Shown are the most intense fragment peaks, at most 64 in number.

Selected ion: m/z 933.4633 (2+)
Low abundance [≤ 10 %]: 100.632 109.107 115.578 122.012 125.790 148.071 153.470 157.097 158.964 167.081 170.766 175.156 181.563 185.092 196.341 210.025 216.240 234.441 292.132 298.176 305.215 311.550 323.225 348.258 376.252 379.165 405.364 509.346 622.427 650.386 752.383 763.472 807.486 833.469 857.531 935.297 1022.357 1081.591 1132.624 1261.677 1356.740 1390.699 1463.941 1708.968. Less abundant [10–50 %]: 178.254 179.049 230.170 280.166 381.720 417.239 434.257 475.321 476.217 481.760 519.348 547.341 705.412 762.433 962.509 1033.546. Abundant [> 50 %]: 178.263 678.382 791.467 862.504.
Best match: (tmtpro)-AVTEGAQ(deam)AVEEPSIC(cam) (99%)
Monoisotopic mass: 1864.9049 Da; Error: +3.8 ppm; Cleavages seen: 12 of 14; Measured neutral mass: 1864.912 Da
Marked peaks: b8 at 1033.546; b7 at 962.509; y1 at 179.049; y4 at 476.217; b4 at 705.412; b5 at 762.433; b2 at 475.321; whole tag at 305.215; y2 at 292.132; b6 at 833.469; b9 at 1132.624; a1 at 348.258; b1 at 376.252; b11 at 1390.699; y3 at 379.165

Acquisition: Species: Mus musculus. Peptides were produced with trypsin as the protease. Fragmentation was carried out by HCD, with Orbitrap Fusion Lumos as the instrument.